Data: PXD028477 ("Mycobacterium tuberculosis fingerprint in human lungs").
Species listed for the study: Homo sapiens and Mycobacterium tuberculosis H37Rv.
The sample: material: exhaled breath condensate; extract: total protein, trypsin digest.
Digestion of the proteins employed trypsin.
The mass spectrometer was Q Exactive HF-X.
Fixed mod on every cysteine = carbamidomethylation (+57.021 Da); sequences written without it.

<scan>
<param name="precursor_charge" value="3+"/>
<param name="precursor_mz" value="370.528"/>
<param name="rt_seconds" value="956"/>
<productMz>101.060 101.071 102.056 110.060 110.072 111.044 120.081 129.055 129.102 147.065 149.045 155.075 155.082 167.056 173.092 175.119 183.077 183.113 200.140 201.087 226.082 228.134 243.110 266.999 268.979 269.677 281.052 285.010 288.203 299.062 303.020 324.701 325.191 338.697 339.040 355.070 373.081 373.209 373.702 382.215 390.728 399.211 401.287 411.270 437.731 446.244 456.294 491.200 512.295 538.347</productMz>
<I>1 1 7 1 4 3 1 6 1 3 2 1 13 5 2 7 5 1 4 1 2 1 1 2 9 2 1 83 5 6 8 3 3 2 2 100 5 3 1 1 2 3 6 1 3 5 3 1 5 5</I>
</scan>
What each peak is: y1 +R = 175.119; y2 +L = 288.203; y3 +L = 401.287; y4 +H = 538.347; y4^2 = 269.677; y6^2 +NQ = 390.728; b2 +EA = 201.087; y5-17^2 = 325.191; y6-17^2 = 382.215; y7-18^2 = 446.244; b2-18 = 183.077; a1 = 102.056; a2 = 173.092; imm(Q) = 101.071; imm(H) = 110.072
Putative peptide: EAENQHLLR, 99%
Explained intensity: 17% | Bonds covered: 6 of 8 | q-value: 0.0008 | Species: Mycobacterium tuberculosis | Precursor neutral mass: 1108.562 Da